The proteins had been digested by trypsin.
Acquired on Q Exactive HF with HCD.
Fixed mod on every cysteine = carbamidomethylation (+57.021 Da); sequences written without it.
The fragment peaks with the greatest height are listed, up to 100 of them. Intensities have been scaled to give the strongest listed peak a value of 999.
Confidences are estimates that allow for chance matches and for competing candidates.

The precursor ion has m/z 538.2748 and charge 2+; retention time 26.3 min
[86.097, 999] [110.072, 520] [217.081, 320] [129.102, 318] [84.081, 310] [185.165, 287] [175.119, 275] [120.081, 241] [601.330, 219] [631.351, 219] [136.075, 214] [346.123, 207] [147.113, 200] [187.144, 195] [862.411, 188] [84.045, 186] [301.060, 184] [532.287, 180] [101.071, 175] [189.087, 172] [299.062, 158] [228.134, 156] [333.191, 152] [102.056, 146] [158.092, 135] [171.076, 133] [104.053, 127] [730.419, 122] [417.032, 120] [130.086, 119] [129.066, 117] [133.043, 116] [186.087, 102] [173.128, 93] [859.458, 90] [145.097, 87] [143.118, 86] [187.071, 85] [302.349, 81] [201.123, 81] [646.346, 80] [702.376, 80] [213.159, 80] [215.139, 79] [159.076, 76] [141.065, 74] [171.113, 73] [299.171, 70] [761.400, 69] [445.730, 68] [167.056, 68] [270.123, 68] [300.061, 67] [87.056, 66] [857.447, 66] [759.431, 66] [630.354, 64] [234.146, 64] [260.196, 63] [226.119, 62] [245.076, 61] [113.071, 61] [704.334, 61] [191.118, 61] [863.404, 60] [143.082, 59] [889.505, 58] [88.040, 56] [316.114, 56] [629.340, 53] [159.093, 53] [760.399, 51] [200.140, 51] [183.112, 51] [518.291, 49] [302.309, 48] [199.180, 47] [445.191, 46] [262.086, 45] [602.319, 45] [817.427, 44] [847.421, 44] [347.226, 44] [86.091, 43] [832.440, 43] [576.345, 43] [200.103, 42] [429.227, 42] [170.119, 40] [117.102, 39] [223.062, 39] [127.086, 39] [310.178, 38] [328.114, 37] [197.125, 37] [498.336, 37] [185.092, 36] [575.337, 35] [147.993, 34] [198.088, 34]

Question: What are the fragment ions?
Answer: 147.113 y1, 333.191 y2, 532.287 y4, 631.351 y5, 730.419 y6, 859.458 y7, 217.081 b2, 346.123 b3, 445.191 b4, 129.102 y1-H2O, 130.086 y1-NH3, 328.114 b3-H2O, 189.087 a2, 84.045 imm E-H2O, 84.081 imm K-NH3, 88.040 imm D, 101.071 imm Q, 102.056 imm E, 159.093 imm W

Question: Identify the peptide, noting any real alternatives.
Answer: TDEVVAQWK [99%]